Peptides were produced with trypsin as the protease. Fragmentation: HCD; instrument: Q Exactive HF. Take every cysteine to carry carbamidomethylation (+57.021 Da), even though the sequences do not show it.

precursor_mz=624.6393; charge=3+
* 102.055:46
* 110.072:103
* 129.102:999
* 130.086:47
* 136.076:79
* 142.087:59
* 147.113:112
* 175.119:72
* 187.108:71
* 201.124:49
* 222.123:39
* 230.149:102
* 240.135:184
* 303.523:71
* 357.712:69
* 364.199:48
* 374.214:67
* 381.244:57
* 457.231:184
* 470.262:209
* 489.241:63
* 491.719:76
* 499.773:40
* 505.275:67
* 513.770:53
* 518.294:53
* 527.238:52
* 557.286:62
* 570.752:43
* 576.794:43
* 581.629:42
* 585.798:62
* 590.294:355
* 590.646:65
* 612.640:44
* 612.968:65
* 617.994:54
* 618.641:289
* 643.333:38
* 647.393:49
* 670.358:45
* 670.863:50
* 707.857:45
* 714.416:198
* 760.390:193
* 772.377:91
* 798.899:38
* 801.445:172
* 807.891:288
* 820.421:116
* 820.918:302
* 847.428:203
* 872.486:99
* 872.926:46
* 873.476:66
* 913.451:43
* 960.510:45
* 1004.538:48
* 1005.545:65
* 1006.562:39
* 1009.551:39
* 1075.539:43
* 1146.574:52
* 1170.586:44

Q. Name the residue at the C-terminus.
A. R = arginine.

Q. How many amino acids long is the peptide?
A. It contains 16 residues.

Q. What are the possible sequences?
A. EKAEEFEHASPETVIR
ID confidence: 0.90

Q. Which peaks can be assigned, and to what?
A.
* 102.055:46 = a1
* 110.072:103 = imm(H)
* 129.102:999 = ?
* 130.086:47 = ?
* 136.076:79 = ?
* 142.087:59 = ?
* 147.113:112 = ?
* 175.119:72 = y1
* 187.108:71 = ?
* 201.124:49 = ?
* 222.123:39 = ?
* 230.149:102 = a2
* 240.135:184 = b2-H2O
* 303.523:71 = ?
* 357.712:69 = y6^2
* 364.199:48 = ?
* 374.214:67 = ?
* 381.244:57 = ?
* 457.231:184 = ?
* 470.262:209 = ?
* 489.241:63 = ?
* 491.719:76 = b8-H2O^2
* 499.773:40 = ?
* 505.275:67 = y9^2
* 513.770:53 = ?
* 518.294:53 = ?
* 527.238:52 = b9-H2O^2
* 557.286:62 = ?
* 570.752:43 = b10-H2O^2
* 576.794:43 = ?
* 581.629:42 = y15^3
* 585.798:62 = ?
* 590.294:355 = ?
* 590.646:65 = ?
* 612.640:44 = ?
* 612.968:65 = ?
* 617.994:54 = ?
* 618.641:289 = p-H2O^3
* 643.333:38 = y11^2
* 647.393:49 = ?
* 670.358:45 = ?
* 670.863:50 = ?
* 707.857:45 = y12^2
* 714.416:198 = y6
* 760.390:193 = ?
* 772.377:91 = y13^2
* 798.899:38 = y14-H2O^2
* 801.445:172 = y7
* 807.891:288 = y14^2
* 820.421:116 = ?
* 820.918:302 = ?
* 847.428:203 = ?
* 872.486:99 = y8
* 872.926:46 = ?
* 873.476:66 = ?
* 913.451:43 = ?
* 960.510:45 = ?
* 1004.538:48 = ?
* 1005.545:65 = ?
* 1006.562:39 = ?
* 1009.551:39 = y9
* 1075.539:43 = ?
* 1146.574:52 = ?
* 1170.586:44 = ?